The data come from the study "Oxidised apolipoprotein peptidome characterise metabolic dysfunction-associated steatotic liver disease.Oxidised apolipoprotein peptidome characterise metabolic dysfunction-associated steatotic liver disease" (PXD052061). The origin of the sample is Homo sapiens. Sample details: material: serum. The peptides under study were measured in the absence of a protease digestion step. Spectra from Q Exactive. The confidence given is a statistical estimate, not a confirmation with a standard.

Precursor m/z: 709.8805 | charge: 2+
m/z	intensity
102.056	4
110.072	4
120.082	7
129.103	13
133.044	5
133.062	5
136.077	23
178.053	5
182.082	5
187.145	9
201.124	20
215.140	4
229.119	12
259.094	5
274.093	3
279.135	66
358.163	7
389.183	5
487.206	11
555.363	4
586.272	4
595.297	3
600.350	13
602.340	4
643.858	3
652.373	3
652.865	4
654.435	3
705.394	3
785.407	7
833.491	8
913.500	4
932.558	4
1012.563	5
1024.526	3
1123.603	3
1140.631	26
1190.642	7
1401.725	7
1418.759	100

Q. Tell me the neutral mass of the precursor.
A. 1417.746 Da. Working: subtract the proton mass 1.00728 from the m/z, then multiply by 2.

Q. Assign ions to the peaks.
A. 182.082 = y(1) | 279.135 = y(2) | 705.394 = y(6) | 833.491 = y(7) | 932.558 = y(8) | 1190.642 = y(10) | 652.373 = y(11)(2+) | 229.119 = b(2) | 358.163 = b(3) | 487.206 = b(4) | 586.272 = b(5) | 785.407 = b(7) | 913.500 = b(8) | 1012.563 = b(9) | 1140.631 = b(10) | 389.183 = y(3)-H2O | 643.858 = y(11)-NH3(2+) | 1123.603 = b(10)-NH3 | 201.124 = a(2) | 1418.759 = precursor | 259.094 = int(EE) | 102.056 = Imm-E | 136.077 = Imm-Y

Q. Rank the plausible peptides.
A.
#1 DLEEVKAKVQPY (prob. 99%)

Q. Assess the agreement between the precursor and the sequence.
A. Error in ppm: +0.8 (calculated m/z 709.8799).

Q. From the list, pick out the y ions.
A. y1, y2, y6, y7, y8, y10 and y11.

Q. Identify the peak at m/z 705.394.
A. The ion y(6) accounts for m/z 705.394: the last 6 residues (AKVQPY), charge 1+.

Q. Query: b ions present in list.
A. b2, b3, b4, b5, b7, b8, b9 and b10.